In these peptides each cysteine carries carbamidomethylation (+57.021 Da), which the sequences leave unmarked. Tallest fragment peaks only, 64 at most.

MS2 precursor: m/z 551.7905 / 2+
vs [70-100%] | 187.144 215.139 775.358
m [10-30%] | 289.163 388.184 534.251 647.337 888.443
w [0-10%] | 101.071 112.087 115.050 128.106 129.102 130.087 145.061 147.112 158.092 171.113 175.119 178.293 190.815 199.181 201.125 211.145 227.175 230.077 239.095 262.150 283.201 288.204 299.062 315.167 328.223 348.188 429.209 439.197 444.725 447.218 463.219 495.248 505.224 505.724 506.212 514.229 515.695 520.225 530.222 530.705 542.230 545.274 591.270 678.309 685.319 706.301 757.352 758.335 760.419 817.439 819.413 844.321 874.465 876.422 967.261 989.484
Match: TLLPSQDNSK
Posterior probability: 0.99
Modified residues: none; Calculated monoisotopic mass: 1101.5666 Da; Error: -0.1 ppm; Intensity explained: 69%; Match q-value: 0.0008; Stretches of unproven order: T1-L2, N8-S9
Identified fragments:
b2	215.139
y7	775.358
a2	187.144
y7^2	388.184
y8	888.443
y8^2	444.725
y6	678.309
b3	328.223
y7-17	758.335
int. DN	230.077
int. LL-28	199.181
y5	591.270
y7-18	757.352
y1	147.112
y1-18	129.102
y3	348.188
y4	463.219
int. LL	227.175
imm Q	101.071
int. LP	211.145
y1-17	130.087

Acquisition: In terms of species, the sample is from Xenopus laevis. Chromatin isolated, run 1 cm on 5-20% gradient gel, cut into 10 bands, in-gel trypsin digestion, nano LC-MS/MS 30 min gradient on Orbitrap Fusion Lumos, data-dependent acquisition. Sample conditions: material: egg extract replicating chromatin; fraction: band 07. Proteins were subjected to digestion with trypsin. Instrument = Orbitrap Fusion Lumos.